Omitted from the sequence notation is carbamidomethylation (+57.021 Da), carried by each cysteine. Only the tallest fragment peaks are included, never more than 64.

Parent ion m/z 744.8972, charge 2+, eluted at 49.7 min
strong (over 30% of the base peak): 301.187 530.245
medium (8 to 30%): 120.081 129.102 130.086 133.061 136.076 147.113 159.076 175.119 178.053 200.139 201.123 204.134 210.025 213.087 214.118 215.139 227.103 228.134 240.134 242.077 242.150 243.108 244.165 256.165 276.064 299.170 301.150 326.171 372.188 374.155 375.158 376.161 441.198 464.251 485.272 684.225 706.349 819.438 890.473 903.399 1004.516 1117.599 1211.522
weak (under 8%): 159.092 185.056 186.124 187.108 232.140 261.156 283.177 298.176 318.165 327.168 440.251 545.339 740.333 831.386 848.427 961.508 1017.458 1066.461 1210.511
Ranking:
1) ASVNLNAINQYPGK, probability 99%
Formula: C65H105N19O21; Theoretical neutral mass: 1487.7732 Da; Bond coverage: 10 of 13; Source protein: Fructose-bisphosphate aldolase (PLOB_00017641, A0ABN8NH48); Position in protein: 277-290; Organism: Porites lobata; Observed mass: 1487.780 Da; Termini: one end was not made by the enzyme; Order not fixed by the main ion series: A1-S2, V3-N4, N9-Q10
Fragment ions:
y1: 147.113
y2: 204.134
y3: 301.187
y4: 464.251
y6: 706.349
y7: 819.438
y8: 890.473
y9: 1004.516
y10: 1117.599
b2: 159.076
b4: 372.188
b5: 485.272
y1-H2O: 129.102
y1-NH3: 130.086
y2-H2O: 186.124
y2-NH3: 187.108
y3-H2O: 283.177
b3-H2O: 240.134
internal LNA: 299.170
internal SVN: 301.150
immonium Y: 136.076

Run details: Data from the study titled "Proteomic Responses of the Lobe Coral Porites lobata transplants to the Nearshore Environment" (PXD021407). organism=Porites lobata. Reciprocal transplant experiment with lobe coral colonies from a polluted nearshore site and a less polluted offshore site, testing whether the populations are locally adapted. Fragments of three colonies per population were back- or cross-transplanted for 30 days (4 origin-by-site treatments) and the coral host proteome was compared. Sample conditions: material: coral fragment; extract: host S9 post-mitochondrial protein fraction, tryptic digest. Cleaved with trypsin. Recorded with HCD fragmentation (instrument: Q Exactive).